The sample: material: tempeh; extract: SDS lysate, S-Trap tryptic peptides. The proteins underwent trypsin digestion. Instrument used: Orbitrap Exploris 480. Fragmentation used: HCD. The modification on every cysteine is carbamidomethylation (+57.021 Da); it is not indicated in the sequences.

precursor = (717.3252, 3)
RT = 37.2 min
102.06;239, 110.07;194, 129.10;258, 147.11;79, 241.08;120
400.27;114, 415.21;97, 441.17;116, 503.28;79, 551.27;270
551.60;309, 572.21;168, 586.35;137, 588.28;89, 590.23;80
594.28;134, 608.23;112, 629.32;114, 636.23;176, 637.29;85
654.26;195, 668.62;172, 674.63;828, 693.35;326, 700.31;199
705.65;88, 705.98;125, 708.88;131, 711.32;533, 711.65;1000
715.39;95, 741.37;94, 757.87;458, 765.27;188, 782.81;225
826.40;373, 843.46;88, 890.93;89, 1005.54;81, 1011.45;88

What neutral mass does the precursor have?
The m/z less the proton mass (1.00728), all multiplied by 3, is 2148.954 Da.

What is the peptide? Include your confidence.
[Gln->pyro-Glu]-QEEEHEQREEQEWPRK
Estimated confidence: 99%

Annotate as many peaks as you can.
147.11: y_1; 400.27: y_3; 586.35: y_4; 715.39: y_5; 551.27: y_8^2; 629.32: y_9^2; 693.35: y_10^2; 757.87: y_11^2; 826.40: y_12^2; 890.93: y_13^2; 594.28: y_13^3; 241.08: b_2; 636.23: b_5; 765.27: b_6; 654.26: b_10^2; 782.81: b_12^2; 129.10: y_1-H2O; 1011.45: y_15-NH3^2; 608.23: a_5; 711.32: p-H2O^3; 711.65: p-NH3^3; 102.06: immonium E; 110.07: immonium H